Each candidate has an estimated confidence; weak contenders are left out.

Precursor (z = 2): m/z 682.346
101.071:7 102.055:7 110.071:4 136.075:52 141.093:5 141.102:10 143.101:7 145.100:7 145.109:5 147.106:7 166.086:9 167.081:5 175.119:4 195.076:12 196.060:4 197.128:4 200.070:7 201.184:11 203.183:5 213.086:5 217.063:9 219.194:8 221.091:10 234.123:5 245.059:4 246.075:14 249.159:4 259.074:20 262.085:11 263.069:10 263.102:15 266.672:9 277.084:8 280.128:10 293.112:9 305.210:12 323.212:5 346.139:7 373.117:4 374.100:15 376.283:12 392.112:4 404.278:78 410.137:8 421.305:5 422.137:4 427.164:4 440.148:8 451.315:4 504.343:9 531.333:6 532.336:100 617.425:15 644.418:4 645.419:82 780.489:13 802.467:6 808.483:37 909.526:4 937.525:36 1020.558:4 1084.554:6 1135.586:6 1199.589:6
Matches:
#1 [+304.2054]-VQLYEM[+15.9949]NF	99%
Modifications: an iTRAQ 8-plex tag on the N-terminus and oxidation on M6 | Calculated mass: 1362.6796 Da | Explained intensity: 70% | Bond coverage: 7 of 7 | Neutral mass: 1362.677 Da
Matched peaks:
101.071 7 Imm-Q
102.055 7 Imm-E
110.071 4 n/a
136.075 52 Imm-Y
141.093 5 n/a
141.102 10 n/a
143.101 7 n/a
145.100 7 n/a
145.109 5 n/a
147.106 7 n/a
166.086 9 y(1)
167.081 5 n/a
175.119 4 n/a
195.076 12 n/a
196.060 4 n/a
197.128 4 n/a
200.070 7 n/a
201.184 11 n/a
203.183 5 n/a
213.086 5 n/a
217.063 9 n/a
219.194 8 n/a
221.091 10 n/a
234.123 5 n/a
245.059 4 n/a
246.075 14 n/a
249.159 4 n/a
259.074 20 int(EM[+15.9949]-H2O)
262.085 11 int(M[+15.9949]N)
263.069 10 n/a
263.102 15 y(2)-NH3
266.672 9 n/a
277.084 8 int(EM[+15.9949])
280.128 10 y(2)
293.112 9 int(YE)
305.210 12 intact tag
323.212 5 n/a
346.139 7 n/a
373.117 4 n/a
374.100 15 n/a
376.283 12 a(1)
392.112 4 n/a
404.278 78 b(1)
410.137 8 y(3)-NH3
421.305 5 n/a
422.137 4 int(YEM[+15.9949]-H2O)
427.164 4 y(3)
440.148 8 int(YEM[+15.9949])
451.315 4 n/a
504.343 9 a(2)
531.333 6 n/a
532.336 100 b(2)
617.425 15 a(3)
644.418 4 n/a
645.419 82 b(3)
780.489 13 a(4)
802.467 6 n/a
808.483 37 b(4)
909.526 4 a(5)
937.525 36 b(5)
1020.558 4 b(6)-CH4SO
1084.554 6 b(6)
1135.586 6 n/a
1199.589 6 n/a

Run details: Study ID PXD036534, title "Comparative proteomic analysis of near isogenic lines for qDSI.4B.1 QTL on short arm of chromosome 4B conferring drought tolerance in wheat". Sample: Triticum aestivum. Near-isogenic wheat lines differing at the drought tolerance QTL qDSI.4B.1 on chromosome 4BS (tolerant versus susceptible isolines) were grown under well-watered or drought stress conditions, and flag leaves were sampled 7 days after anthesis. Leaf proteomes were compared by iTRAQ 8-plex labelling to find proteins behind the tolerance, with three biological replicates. The sample: strain: near-isogenic line pair qDSI.4B.1-8; material: flag leaf; time: 7 days after anthesis; fraction: 8. The digestion used trypsin. Instrument: Q Exactive HF.